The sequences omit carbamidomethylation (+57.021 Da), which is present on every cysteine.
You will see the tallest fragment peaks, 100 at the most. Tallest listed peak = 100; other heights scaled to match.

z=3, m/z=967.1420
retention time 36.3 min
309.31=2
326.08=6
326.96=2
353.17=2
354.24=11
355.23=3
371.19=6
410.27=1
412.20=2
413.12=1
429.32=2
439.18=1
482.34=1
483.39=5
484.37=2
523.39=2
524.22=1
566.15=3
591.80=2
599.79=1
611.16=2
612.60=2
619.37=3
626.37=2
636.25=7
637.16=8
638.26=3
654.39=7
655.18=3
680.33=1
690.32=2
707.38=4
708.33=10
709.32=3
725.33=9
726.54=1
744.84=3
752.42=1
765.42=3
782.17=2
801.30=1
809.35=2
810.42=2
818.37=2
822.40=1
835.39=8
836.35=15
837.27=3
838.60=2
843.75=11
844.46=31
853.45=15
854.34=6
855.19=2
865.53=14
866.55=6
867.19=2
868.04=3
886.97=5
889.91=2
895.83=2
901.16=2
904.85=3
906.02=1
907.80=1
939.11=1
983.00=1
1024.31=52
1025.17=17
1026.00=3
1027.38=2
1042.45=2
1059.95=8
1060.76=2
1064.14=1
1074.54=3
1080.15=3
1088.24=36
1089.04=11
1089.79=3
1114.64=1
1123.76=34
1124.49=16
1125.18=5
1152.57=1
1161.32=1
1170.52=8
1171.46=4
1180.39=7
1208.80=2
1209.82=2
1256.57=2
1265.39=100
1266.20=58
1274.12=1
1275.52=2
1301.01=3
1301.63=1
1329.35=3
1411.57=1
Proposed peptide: GANGAP[Oxidation]GIAGAP[Oxidation]GFP[Oxidation]GARGPSGPQGPSGPP[Oxidation]GPK
Assignment confidence: 60%
Neutral mass: 2898.404 Da
What each peak is: b5-NH3 354.24 | b5-NH3 M+1 355.23 | b5 371.19 | b8-H2O 636.25 | b8 654.39 | b9-H2O 707.38 | b9-NH3 708.33 | b9-NH3 M+1 709.32 | b9 725.33 | y16++ 744.84 | b10-NH3 765.42 | y9 809.35 | b11-H2O 835.39 | b11-NH3 836.35 | b11-NH3 M+1 837.27 | y28+++ 843.75 | b11 853.45 | b11 M+1 854.34 | y19++ 865.53 | b21++ 904.85 | y22++ 1024.31 | y24++ 1088.24 | y25++ 1123.76 | b14 1170.52 | b14 M+1 1171.46 | y26++ 1180.39 | y27++ 1208.80 | y28++ 1265.39

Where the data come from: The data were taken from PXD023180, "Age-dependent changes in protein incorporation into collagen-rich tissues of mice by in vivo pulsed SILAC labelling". Source organism: Mus musculus. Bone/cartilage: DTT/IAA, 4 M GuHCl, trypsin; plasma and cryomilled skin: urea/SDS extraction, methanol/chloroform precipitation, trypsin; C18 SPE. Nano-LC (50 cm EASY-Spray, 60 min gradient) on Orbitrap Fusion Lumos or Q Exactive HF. Sample details: treatment: pulsed SILAC heavy lysine diet. Digestion protease: trypsin. Fragmentation | CID. Fragment tolerance: 0.5 m/z.